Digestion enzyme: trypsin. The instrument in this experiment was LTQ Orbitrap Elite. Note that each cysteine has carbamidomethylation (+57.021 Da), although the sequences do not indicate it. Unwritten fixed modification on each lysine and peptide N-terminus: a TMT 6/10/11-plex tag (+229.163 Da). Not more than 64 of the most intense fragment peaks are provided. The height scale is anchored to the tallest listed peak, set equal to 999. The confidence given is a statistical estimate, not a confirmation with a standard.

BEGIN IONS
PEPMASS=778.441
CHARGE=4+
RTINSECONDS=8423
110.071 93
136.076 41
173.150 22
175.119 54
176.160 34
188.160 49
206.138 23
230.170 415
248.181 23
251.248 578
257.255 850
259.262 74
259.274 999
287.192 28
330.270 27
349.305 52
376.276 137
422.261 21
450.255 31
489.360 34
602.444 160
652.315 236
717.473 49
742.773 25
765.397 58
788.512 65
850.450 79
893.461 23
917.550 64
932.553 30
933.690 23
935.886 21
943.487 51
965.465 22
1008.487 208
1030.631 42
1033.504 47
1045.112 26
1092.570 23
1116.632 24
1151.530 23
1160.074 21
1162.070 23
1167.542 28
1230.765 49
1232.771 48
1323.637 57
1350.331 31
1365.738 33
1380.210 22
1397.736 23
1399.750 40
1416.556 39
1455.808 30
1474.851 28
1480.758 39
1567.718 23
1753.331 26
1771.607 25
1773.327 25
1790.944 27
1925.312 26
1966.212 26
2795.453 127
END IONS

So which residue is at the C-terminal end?
Lysine, written K.

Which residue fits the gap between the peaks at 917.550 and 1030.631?
They sit 113.081 apart, and that matches leucine or isoleucine (L/I) (residue mass 113.084).

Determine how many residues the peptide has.
It contains 19 residues.

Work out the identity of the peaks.
ion	m/z
y1+ +K	376.276
y2+ +L	489.360
y3+ +L	602.444
y4+ +D	717.473
y5+ +A	788.512
y6+ +E	917.550
y7+ +L	1030.631
b1+ +G	287.192
b2+ +Y	450.255
b4+ +SD	652.315
b5+ +L	765.397
b6+ +Q	893.461
b7+ +D	1008.487
b8+ +K	1365.738
b9+ +D	1480.758
a2+	422.261
Y immonium	136.076
intact tag	230.170

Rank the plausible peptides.
GYSDLQDKDQDKLEADLLK
Confidence: 0.99

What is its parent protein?
PARP-type domain-containing protein (MGAL_10B084903, A0A8B6FDX7), residues 197 to 215.